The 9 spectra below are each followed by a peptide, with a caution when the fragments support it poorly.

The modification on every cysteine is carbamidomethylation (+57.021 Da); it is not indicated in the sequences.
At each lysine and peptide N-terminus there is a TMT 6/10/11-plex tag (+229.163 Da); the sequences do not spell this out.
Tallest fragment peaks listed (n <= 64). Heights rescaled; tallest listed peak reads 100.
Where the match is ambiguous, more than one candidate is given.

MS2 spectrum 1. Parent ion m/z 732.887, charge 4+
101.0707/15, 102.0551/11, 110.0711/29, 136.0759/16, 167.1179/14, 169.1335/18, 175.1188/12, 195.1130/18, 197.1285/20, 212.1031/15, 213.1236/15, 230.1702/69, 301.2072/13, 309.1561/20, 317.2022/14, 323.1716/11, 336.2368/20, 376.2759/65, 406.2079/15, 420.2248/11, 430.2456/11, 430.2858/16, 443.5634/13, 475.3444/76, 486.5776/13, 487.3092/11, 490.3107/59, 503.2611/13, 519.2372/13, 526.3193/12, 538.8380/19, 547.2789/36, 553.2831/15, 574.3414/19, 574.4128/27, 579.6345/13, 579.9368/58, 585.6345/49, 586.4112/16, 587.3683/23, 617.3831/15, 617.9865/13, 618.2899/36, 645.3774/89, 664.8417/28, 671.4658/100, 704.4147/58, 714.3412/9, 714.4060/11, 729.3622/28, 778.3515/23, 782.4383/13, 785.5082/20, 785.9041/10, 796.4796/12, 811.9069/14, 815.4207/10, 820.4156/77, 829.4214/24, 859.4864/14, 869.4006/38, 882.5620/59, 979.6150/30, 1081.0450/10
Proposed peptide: SGIRTDS[Phospho]REDEISPPPPNPVVK
Match confidence: 98%
Could also be: none in contention
Theoretical neutral mass: 2927.5159 Da | Backbone bonds with an ion: 13 of 21
Marked peaks:
101.0707/15 "n/a", 102.0551/11 "immonium E", 110.0711/29 "n/a", 136.0759/16 "n/a", 167.1179/14 "int PP-CO", 169.1335/18 "int PV-CO", 175.1188/12 "n/a", 195.1130/18 "int PP", 197.1285/20 "int PV", 212.1031/15 "int PN", 213.1236/15 "n/a", 230.1702/69 "cleaved tag", 301.2072/13 "n/a", 309.1561/20 "int PPN", 317.2022/14 "b1", 323.1716/11 "n/a", 336.2368/20 "y4(2+)", 376.2759/65 "y1", 406.2079/15 "int PPPN", 420.2248/11 "n/a", 430.2456/11 "b6(2+)", 430.2858/16 "n/a", 443.5634/13 "n/a", 475.3444/76 "y2", 486.5776/13 "n/a", 487.3092/11 "b3", 490.3107/59 "y7(2+)", 503.2611/13 "int PPPPN", 519.2372/13 "b11(3+)", 526.3193/12 "n/a", 538.8380/19 "y8(2+)", 547.2789/36 "n/a", 553.2831/15 "n/a", 574.3414/19 "n/a", 574.4128/27 "y3", 579.6345/13 "n/a", 579.9368/58 "n/a", 585.6345/49 "n/a", 586.4112/16 "n/a", 587.3683/23 "y9(2+)", 617.3831/15 "n/a", 617.9865/13 "n/a", 618.2899/36 "b14(3+)", 645.3774/89 "n/a", 664.8417/28 "b10-H3PO4(2+)", 671.4658/100 "y4", 704.4147/58 "n/a", 714.3412/9 "n/a", 714.4060/11 "n/a", 729.3622/28 "b11-H3PO4(2+)", 778.3515/23 "b11(2+)", 782.4383/13 "n/a", 785.5082/20 "y5", 785.9041/10 "b12-H3PO4(2+)", 796.4796/12 "n/a", 811.9069/14 "n/a", 815.4207/10 "n/a", 820.4156/77 "n/a", 829.4214/24 "b13-H3PO4(2+)", 859.4864/14 "b6", 869.4006/38 "b13-H2O(2+)", 882.5620/59 "y6", 979.6150/30 "y7", 1081.0450/10 "n/a"

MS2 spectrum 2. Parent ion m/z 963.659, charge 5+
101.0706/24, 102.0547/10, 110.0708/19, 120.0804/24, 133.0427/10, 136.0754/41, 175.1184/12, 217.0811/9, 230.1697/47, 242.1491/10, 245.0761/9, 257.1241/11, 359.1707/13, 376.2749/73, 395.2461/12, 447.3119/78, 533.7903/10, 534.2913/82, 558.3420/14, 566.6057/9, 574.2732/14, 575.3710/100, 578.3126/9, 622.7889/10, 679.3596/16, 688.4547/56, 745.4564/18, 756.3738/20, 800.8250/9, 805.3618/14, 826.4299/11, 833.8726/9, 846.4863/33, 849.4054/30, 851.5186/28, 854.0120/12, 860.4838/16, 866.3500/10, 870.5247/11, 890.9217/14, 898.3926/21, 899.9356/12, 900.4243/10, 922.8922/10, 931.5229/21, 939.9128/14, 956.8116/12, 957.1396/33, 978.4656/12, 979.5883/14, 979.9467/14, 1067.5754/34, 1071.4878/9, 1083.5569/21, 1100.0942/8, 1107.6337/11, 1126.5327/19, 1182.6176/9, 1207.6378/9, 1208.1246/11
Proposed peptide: SKDYDPYS[Phospho]DGETCSQESEDNFDKELQQYIQAK
Match confidence: 98%
Could also be: none in contention
Theoretical neutral mass: 4813.2401 Da | Backbone bonds with an ion: 13 of 31
Marked peaks:
101.0706/24 "immonium Q", 102.0547/10 "immonium E", 110.0708/19 "n/a", 120.0804/24 "immonium F", 133.0427/10 "immonium C(cam)", 136.0754/41 "immonium Y", 175.1184/12 "n/a", 217.0811/9 "int ES", 230.1697/47 "cleaved tag", 242.1491/10 "int LQ", 245.0761/9 "int ED", 257.1241/11 "int QQ", 359.1707/13 "n/a", 376.2749/73 "y1", 395.2461/12 "b3(2+)", 447.3119/78 "y2", 533.7903/10 "n/a", 534.2913/82 "b5(2+)", 558.3420/14 "y3-NH3", 566.6057/9 "n/a", 574.2732/14 "n/a", 575.3710/100 "y3", 578.3126/9 "n/a", 622.7889/10 "n/a", 679.3596/16 "n/a", 688.4547/56 "y4", 745.4564/18 "n/a", 756.3738/20 "b9-H3PO4(2+)", 800.8250/9 "n/a", 805.3618/14 "b9(2+)", 826.4299/11 "n/a", 833.8726/9 "b10(2+)", 846.4863/33 "n/a", 849.4054/30 "b11-H3PO4(2+)", 851.5186/28 "y5", 854.0120/12 "y10(2+)", 860.4838/16 "n/a", 866.3500/10 "n/a", 870.5247/11 "n/a", 890.9217/14 "n/a", 898.3926/21 "b11(2+)", 899.9356/12 "b12-H3PO4(2+)", 900.4243/10 "n/a", 922.8922/10 "n/a", 931.5229/21 "n/a", 939.9128/14 "b12-H2O(2+)", 956.8116/12 "n/a", 957.1396/33 "n/a", 978.4656/12 "n/a", 979.5883/14 "n/a", 979.9467/14 "b13-H3PO4(2+)", 1067.5754/34 "b5", 1071.4878/9 "n/a", 1083.5569/21 "n/a", 1100.0942/8 "n/a", 1107.6337/11 "y7", 1126.5327/19 "n/a", 1182.6176/9 "n/a", 1207.6378/9 "y16(2+)", 1208.1246/11 "n/a"

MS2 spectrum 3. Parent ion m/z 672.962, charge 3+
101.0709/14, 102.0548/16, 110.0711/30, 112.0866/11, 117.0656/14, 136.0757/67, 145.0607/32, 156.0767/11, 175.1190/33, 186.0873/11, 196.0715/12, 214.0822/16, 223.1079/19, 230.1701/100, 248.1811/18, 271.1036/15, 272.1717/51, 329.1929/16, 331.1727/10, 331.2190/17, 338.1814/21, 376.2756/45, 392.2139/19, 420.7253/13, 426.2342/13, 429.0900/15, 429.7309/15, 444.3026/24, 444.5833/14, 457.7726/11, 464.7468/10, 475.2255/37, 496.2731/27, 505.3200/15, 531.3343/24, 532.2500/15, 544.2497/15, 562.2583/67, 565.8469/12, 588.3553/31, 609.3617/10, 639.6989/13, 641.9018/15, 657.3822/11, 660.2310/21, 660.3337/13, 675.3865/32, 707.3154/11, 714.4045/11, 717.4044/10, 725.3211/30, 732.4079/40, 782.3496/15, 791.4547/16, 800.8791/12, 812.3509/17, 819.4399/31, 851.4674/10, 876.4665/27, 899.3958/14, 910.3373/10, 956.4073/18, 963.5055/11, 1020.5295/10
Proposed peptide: TLSGSGSGSGSSYSGSSS[Phospho]R
Match confidence: 45%
Could also be: TLSGSGSGSGSSYSGSS[Phospho]SR (confidence 45%); TLSGSGSGSGSSYSGS[Phospho]SSR (confidence 10%)
Marked peaks (first sequence):
101.0709/14 "n/a", 102.0548/16 "n/a", 110.0711/30 "n/a", 112.0866/11 "immonium R-NH3", 117.0656/14 "int SG-CO", 136.0757/67 "immonium Y", 145.0607/32 "int SG", 156.0767/11 "n/a", 175.1190/33 "y1", 186.0873/11 "n/a", 196.0715/12 "n/a", 214.0822/16 "n/a", 223.1079/19 "n/a", 230.1701/100 "cleaved tag", 248.1811/18 "n/a", 271.1036/15 "n/a", 272.1717/51 "n/a", 329.1929/16 "n/a", 331.1727/10 "y3-H3PO4", 331.2190/17 "b1", 338.1814/21 "n/a", 376.2756/45 "n/a", 392.2139/19 "n/a", 420.7253/13 "n/a", 426.2342/13 "n/a", 429.0900/15 "n/a", 429.7309/15 "n/a", 444.3026/24 "b2", 444.5833/14 "n/a", 457.7726/11 "n/a", 464.7468/10 "n/a", 475.2255/37 "y5-H3PO4", 496.2731/27 "n/a", 505.3200/15 "n/a", 531.3343/24 "b3", 532.2500/15 "n/a", 544.2497/15 "n/a", 562.2583/67 "y6-H3PO4", 565.8469/12 "n/a", 588.3553/31 "b4", 609.3617/10 "n/a", 639.6989/13 "n/a", 641.9018/15 "n/a", 657.3822/11 "b5-H2O", 660.2310/21 "y6", 660.3337/13 "n/a", 675.3865/32 "b5", 707.3154/11 "n/a", 714.4045/11 "b6-H2O", 717.4044/10 "n/a", 725.3211/30 "y7-H3PO4", 732.4079/40 "b6", 782.3496/15 "n/a", 791.4547/16 "n/a", 800.8791/12 "n/a", 812.3509/17 "y8-H3PO4", 819.4399/31 "b7", 851.4674/10 "n/a", 876.4665/27 "b8", 899.3958/14 "y9-H3PO4", 910.3373/10 "y8", 956.4073/18 "y10-H3PO4", 963.5055/11 "b9", 1020.5295/10 "b10"

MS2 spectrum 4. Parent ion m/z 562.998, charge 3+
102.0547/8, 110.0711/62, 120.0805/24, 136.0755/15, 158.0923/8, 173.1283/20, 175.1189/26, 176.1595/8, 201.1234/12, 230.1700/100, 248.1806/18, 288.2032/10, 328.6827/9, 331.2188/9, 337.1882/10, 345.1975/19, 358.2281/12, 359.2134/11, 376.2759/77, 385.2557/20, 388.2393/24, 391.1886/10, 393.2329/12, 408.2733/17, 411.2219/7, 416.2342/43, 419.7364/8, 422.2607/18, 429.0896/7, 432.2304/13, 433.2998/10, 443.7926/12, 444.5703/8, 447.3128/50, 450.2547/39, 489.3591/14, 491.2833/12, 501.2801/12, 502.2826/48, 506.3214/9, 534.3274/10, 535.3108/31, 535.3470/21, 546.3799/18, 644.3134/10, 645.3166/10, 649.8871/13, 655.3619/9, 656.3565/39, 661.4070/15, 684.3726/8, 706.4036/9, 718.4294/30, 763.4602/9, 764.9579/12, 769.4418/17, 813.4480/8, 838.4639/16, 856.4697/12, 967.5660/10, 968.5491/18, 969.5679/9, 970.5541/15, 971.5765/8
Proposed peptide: SANPGISIGDVAK
Match confidence: 99%
Could also be: none in contention
Theoretical neutral mass: 1685.9718 Da | Backbone bonds with an ion: 10 of 12
Marked peaks:
102.0547/8 "n/a", 110.0711/62 "n/a", 120.0805/24 "n/a", 136.0755/15 "n/a", 158.0923/8 "n/a", 173.1283/20 "n/a", 175.1189/26 "n/a", 176.1595/8 "n/a", 201.1234/12 "n/a", 230.1700/100 "cleaved tag", 248.1806/18 "n/a", 288.2032/10 "n/a", 328.6827/9 "n/a", 331.2188/9 "n/a", 337.1882/10 "n/a", 345.1975/19 "n/a", 358.2281/12 "n/a", 359.2134/11 "n/a", 376.2759/77 "y1", 385.2557/20 "n/a", 388.2393/24 "b2", 391.1886/10 "n/a", 393.2329/12 "n/a", 408.2733/17 "n/a", 411.2219/7 "n/a", 416.2342/43 "n/a", 419.7364/8 "n/a", 422.2607/18 "n/a", 429.0896/7 "n/a", 432.2304/13 "n/a", 433.2998/10 "n/a", 443.7926/12 "n/a", 444.5703/8 "n/a", 447.3128/50 "y2", 450.2547/39 "n/a", 489.3591/14 "n/a", 491.2833/12 "n/a", 501.2801/12 "n/a", 502.2826/48 "b3", 506.3214/9 "n/a", 534.3274/10 "n/a", 535.3108/31 "n/a", 535.3470/21 "n/a", 546.3799/18 "y3", 644.3134/10 "n/a", 645.3166/10 "n/a", 649.8871/13 "n/a", 655.3619/9 "n/a", 656.3565/39 "b5", 661.4070/15 "y4", 684.3726/8 "n/a", 706.4036/9 "n/a", 718.4294/30 "y5", 763.4602/9 "n/a", 764.9579/12 "n/a", 769.4418/17 "b6", 813.4480/8 "n/a", 838.4639/16 "b7-H2O", 856.4697/12 "b7", 967.5660/10 "n/a", 968.5491/18 "n/a", 969.5679/9 "n/a", 970.5541/15 "n/a", 971.5765/8 "n/a"

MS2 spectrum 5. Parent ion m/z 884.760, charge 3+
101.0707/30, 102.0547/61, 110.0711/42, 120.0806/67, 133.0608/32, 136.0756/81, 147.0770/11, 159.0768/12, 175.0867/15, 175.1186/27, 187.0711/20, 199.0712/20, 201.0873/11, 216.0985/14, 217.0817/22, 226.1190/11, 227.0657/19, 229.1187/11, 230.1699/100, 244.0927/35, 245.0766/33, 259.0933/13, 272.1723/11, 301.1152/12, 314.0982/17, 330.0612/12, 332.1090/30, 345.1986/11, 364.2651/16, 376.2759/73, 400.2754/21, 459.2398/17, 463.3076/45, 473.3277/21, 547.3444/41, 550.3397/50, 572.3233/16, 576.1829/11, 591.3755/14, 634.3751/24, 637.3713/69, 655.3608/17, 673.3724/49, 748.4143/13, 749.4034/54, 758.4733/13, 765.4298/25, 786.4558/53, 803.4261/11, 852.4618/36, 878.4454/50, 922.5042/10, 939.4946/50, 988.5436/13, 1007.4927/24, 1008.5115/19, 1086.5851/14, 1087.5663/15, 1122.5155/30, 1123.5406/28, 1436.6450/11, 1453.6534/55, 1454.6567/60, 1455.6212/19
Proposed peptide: GLFSDEEDSEDLFSSQSSSK
Match confidence: 99%
Could also be: none in contention
Theoretical neutral mass: 2651.2492 Da | Backbone bonds with an ion: 14 of 19
Marked peaks:
101.0707/30 "immonium Q", 102.0547/61 "immonium E", 110.0711/42 "n/a", 120.0806/67 "immonium F", 133.0608/32 "n/a", 136.0756/81 "n/a", 147.0770/11 "n/a", 159.0768/12 "n/a", 175.0867/15 "n/a", 175.1186/27 "n/a", 187.0711/20 "n/a", 199.0712/20 "n/a", 201.0873/11 "n/a", 216.0985/14 "n/a", 217.0817/22 "n/a", 226.1190/11 "n/a", 227.0657/19 "n/a", 229.1187/11 "n/a", 230.1699/100 "cleaved tag", 244.0927/35 "n/a", 245.0766/33 "n/a", 259.0933/13 "n/a", 272.1723/11 "n/a", 301.1152/12 "n/a", 314.0982/17 "int SDE-H2O", 330.0612/12 "n/a", 332.1090/30 "int SDE", 345.1986/11 "n/a", 364.2651/16 "n/a", 376.2759/73 "y1", 400.2754/21 "b2", 459.2398/17 "n/a", 463.3076/45 "y2", 473.3277/21 "n/a", 547.3444/41 "b3", 550.3397/50 "y3", 572.3233/16 "n/a", 576.1829/11 "n/a", 591.3755/14 "n/a", 634.3751/24 "b4", 637.3713/69 "y4", 655.3608/17 "n/a", 673.3724/49 "n/a", 748.4143/13 "n/a", 749.4034/54 "b5", 758.4733/13 "n/a", 765.4298/25 "y5", 786.4558/53 "n/a", 803.4261/11 "n/a", 852.4618/36 "y6", 878.4454/50 "b6", 922.5042/10 "n/a", 939.4946/50 "y7", 988.5436/13 "n/a", 1007.4927/24 "b7", 1008.5115/19 "n/a", 1086.5851/14 "n/a", 1087.5663/15 "n/a", 1122.5155/30 "b8", 1123.5406/28 "n/a", 1436.6450/11 "n/a", 1453.6534/55 "n/a", 1454.6567/60 "n/a", 1455.6212/19 "n/a"

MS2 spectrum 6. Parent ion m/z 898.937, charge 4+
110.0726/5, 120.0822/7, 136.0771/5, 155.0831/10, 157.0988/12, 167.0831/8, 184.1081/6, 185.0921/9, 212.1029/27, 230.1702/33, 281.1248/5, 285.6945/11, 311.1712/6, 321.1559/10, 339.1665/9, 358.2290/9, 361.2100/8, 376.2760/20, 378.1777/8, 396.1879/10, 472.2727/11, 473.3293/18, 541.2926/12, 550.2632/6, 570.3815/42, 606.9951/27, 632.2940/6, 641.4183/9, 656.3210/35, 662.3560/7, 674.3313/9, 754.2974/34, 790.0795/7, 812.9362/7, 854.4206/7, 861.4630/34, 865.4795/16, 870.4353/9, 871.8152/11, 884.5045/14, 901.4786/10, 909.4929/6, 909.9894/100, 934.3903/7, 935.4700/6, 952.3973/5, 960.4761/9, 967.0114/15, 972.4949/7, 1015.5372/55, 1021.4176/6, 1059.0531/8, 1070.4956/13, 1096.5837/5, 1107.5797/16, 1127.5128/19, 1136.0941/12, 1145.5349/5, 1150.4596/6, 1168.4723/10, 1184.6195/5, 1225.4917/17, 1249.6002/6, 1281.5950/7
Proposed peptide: QNS[Phospho]DPTSEGPGPSPNPPSWVRPDNEAPPK
Match confidence: 98%
Could also be: none in contention
Theoretical neutral mass: 3591.7037 Da | Backbone bonds with an ion: 20 of 28
Marked peaks:
110.0726/5 "n/a", 120.0822/7 "n/a", 136.0771/5 "n/a", 155.0831/10 "int GP", 157.0988/12 "int PS-CO", 167.0831/8 "int PS-H2O", 184.1081/6 "int PN-CO", 185.0921/9 "int PS", 212.1029/27 "int PN", 230.1702/33 "cleaved tag", 281.1248/5 "n/a", 285.6945/11 "y3(2+)", 311.1712/6 "n/a", 321.1559/10 "n/a", 339.1665/9 "int PGPS", 358.2290/9 "b1", 361.2100/8 "n/a", 376.2760/20 "y1", 378.1777/8 "n/a", 396.1879/10 "int PSPN", 472.2727/11 "b2", 473.3293/18 "y2", 541.2926/12 "b3-H3PO4", 550.2632/6 "int PGPSPN", 570.3815/42 "y3", 606.9951/27 "y14(3+)", 632.2940/6 "n/a", 641.4183/9 "y4", 656.3210/35 "b4-H3PO4", 662.3560/7 "n/a", 674.3313/9 "n/a", 754.2974/34 "b4", 790.0795/7 "y20(3+)", 812.9362/7 "y12(2+)", 854.4206/7 "b6-H3PO4", 861.4630/34 "y13(2+)", 865.4795/16 "n/a", 870.4353/9 "n/a", 871.8152/11 "n/a", 884.5045/14 "y6", 901.4786/10 "y14-NH3(2+)", 909.4929/6 "n/a", 909.9894/100 "y14(2+)", 934.3903/7 "b6-H2O", 935.4700/6 "n/a", 952.3973/5 "b6", 960.4761/9 "n/a", 967.0114/15 "y15(2+)", 972.4949/7 "n/a", 1015.5372/55 "y16(2+)", 1021.4176/6 "b7-H2O", 1059.0531/8 "y17(2+)", 1070.4956/13 "b8-H3PO4", 1096.5837/5 "y8", 1107.5797/16 "y18(2+)", 1127.5128/19 "b9-H3PO4", 1136.0941/12 "y19(2+)", 1145.5349/5 "n/a", 1150.4596/6 "b8-H2O", 1168.4723/10 "b8", 1184.6195/5 "y20(2+)", 1225.4917/17 "b9", 1249.6002/6 "n/a", 1281.5950/7 "b11-H3PO4"

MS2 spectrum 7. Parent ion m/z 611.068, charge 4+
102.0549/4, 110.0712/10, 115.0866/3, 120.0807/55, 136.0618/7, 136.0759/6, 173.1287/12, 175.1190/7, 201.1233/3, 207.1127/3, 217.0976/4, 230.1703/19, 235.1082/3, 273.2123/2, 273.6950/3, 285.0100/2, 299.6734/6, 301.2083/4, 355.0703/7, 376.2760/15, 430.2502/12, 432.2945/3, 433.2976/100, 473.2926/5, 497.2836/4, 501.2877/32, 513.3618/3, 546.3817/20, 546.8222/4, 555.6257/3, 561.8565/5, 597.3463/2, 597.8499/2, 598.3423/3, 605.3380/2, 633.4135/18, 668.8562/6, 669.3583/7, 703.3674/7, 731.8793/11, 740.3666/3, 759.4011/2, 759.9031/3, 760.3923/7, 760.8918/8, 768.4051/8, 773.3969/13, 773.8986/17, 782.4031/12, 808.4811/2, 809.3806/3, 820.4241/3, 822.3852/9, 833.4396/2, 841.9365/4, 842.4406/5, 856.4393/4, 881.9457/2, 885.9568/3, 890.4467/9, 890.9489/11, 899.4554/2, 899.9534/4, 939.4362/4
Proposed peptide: AEAPPLQREDS[Phospho]GTFSLGK
Match confidence: 98%
Could also be: none in contention
Theoretical neutral mass: 2440.2405 Da | Backbone bonds with an ion: 11 of 17
Marked peaks:
102.0549/4 "immonium E", 110.0712/10 "n/a", 115.0866/3 "n/a", 120.0807/55 "immonium F", 136.0618/7 "n/a", 136.0759/6 "n/a", 173.1287/12 "int SL-CO", 175.1190/7 "n/a", 201.1233/3 "int SL", 207.1127/3 "int FS-CO", 217.0976/4 "int FS-H2O", 230.1703/19 "cleaved tag", 235.1082/3 "int FS", 273.2123/2 "a1", 273.6950/3 "y3(2+)", 285.0100/2 "n/a", 299.6734/6 "n/a", 301.2083/4 "b1", 355.0703/7 "n/a", 376.2760/15 "y1", 430.2502/12 "b2", 432.2945/3 "n/a", 433.2976/100 "y2", 473.2926/5 "a3", 497.2836/4 "n/a", 501.2877/32 "b3", 513.3618/3 "n/a", 546.3817/20 "y3", 546.8222/4 "b8(2+)", 555.6257/3 "n/a", 561.8565/5 "n/a", 597.3463/2 "n/a", 597.8499/2 "n/a", 598.3423/3 "b4", 605.3380/2 "n/a", 633.4135/18 "y4", 668.8562/6 "b10(2+)", 669.3583/7 "b10(2+) iso1", 703.3674/7 "b11-H3PO4(2+)", 731.8793/11 "b12-H3PO4(2+)", 740.3666/3 "n/a", 759.4011/2 "n/a", 759.9031/3 "n/a", 760.3923/7 "n/a", 760.8918/8 "n/a", 768.4051/8 "y12-H3PO4(2+)", 773.3969/13 "n/a", 773.8986/17 "n/a", 782.4031/12 "b13-H3PO4(2+)", 808.4811/2 "b6", 809.3806/3 "n/a", 820.4241/3 "n/a", 822.3852/9 "b13-H2O(2+)", 833.4396/2 "n/a", 841.9365/4 "n/a", 842.4406/5 "n/a", 856.4393/4 "n/a", 881.9457/2 "n/a", 885.9568/3 "n/a", 890.4467/9 "n/a", 890.9489/11 "n/a", 899.4554/2 "b15-H3PO4(2+)", 899.9534/4 "b15-H3PO4(2+) iso1", 939.4362/4 "b15-H2O(2+)"

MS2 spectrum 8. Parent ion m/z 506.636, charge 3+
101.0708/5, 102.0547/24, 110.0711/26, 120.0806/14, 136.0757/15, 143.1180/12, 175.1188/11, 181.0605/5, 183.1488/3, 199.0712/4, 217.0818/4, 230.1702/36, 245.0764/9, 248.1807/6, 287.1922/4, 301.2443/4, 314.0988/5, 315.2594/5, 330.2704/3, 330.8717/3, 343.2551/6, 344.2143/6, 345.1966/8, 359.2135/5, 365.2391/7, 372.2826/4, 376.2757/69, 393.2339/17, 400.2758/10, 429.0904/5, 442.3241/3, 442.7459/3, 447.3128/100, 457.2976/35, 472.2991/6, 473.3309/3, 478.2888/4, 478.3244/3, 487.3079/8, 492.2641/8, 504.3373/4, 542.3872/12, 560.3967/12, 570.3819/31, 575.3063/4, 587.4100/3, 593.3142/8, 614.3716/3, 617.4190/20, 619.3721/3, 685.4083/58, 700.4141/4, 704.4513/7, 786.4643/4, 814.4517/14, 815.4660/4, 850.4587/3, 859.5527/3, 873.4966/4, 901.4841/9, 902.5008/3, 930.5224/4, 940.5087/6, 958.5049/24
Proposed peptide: GLGLDESGLAK
Match confidence: 99%
Could also be: none in contention
Theoretical neutral mass: 1516.8867 Da | Backbone bonds with an ion: 10 of 10
Marked peaks:
101.0708/5 "n/a", 102.0547/24 "immonium E", 110.0711/26 "n/a", 120.0806/14 "n/a", 136.0757/15 "n/a", 143.1180/12 "n/a", 175.1188/11 "n/a", 181.0605/5 "n/a", 183.1488/3 "n/a", 199.0712/4 "int ES-H2O", 217.0818/4 "int ES", 230.1702/36 "cleaved tag", 245.0764/9 "int DE", 248.1807/6 "n/a", 287.1922/4 "b1", 301.2443/4 "n/a", 314.0988/5 "n/a", 315.2594/5 "n/a", 330.2704/3 "n/a", 330.8717/3 "n/a", 343.2551/6 "n/a", 344.2143/6 "y5-NH3(2+)", 345.1966/8 "n/a", 359.2135/5 "n/a", 365.2391/7 "n/a", 372.2826/4 "a2", 376.2757/69 "y1", 393.2339/17 "n/a", 400.2758/10 "b2", 429.0904/5 "n/a", 442.3241/3 "n/a", 442.7459/3 "n/a", 447.3128/100 "y2", 457.2976/35 "b3", 472.2991/6 "n/a", 473.3309/3 "n/a", 478.2888/4 "n/a", 478.3244/3 "n/a", 487.3079/8 "n/a", 492.2641/8 "n/a", 504.3373/4 "n/a", 542.3872/12 "y3-H2O", 560.3967/12 "y3", 570.3819/31 "b4", 575.3063/4 "n/a", 587.4100/3 "n/a", 593.3142/8 "n/a", 614.3716/3 "n/a", 617.4190/20 "y4", 619.3721/3 "n/a", 685.4083/58 "b5", 700.4141/4 "n/a", 704.4513/7 "y5", 786.4643/4 "n/a", 814.4517/14 "b6", 815.4660/4 "n/a", 850.4587/3 "n/a", 859.5527/3 "n/a", 873.4966/4 "n/a", 901.4841/9 "b7", 902.5008/3 "n/a", 930.5224/4 "n/a", 940.5087/6 "n/a", 958.5049/24 "b8"

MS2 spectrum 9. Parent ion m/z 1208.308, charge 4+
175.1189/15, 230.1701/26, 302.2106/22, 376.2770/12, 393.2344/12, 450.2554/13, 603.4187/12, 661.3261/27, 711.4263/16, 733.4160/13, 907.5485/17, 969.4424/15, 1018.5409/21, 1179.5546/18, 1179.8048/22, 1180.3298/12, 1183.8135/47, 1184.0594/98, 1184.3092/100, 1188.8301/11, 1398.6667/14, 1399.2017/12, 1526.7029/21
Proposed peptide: YGPVSVADTTGSGAADAKDDDDIDLFGS[Phospho]DDEEESEDAKR
Match confidence: 30%
Could also be: YGPVSVADTTGS[Phospho]GAADAKDDDDIDLFGSDDEEESEDAKR (confidence 15%); YGPVSVADTTGSGAADAKDDDDIDLFGSDDEEES[Phospho]EDAKR (confidence 5%); YGPVSVADTT[Phospho]GSGAADAKDDDDIDLFGSDDEEESEDAKR (confidence 5%)
Marked peaks (first sequence):
175.1189/15 "y1", 230.1701/26 "cleaved tag", 302.2106/22 "y3(2+)", 376.2770/12 "n/a", 393.2344/12 "b1", 450.2554/13 "b2", 603.4187/12 "y3", 661.3261/27 "y9(2+)", 711.4263/16 "n/a", 733.4160/13 "b5", 907.5485/17 "n/a", 969.4424/15 "y15-H3PO4(2+)", 1018.5409/21 "b8", 1179.5546/18 "n/a", 1179.8048/22 "n/a", 1180.3298/12 "n/a", 1183.8135/47 "prec-H3PO4(4+)", 1184.0594/98 "prec-H3PO4(4+) iso1", 1184.3092/100 "prec-H3PO4(4+) iso2", 1188.8301/11 "n/a", 1398.6667/14 "n/a", 1399.2017/12 "n/a", 1526.7029/21 "n/a"

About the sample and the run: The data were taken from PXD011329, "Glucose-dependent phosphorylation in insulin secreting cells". The sample is from Rattus norvegicus. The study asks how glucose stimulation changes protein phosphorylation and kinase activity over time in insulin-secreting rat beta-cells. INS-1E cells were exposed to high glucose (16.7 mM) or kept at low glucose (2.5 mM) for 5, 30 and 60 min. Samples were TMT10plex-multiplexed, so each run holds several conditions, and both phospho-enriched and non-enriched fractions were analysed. Digestion: trypsin. Run on LTQ Orbitrap Elite.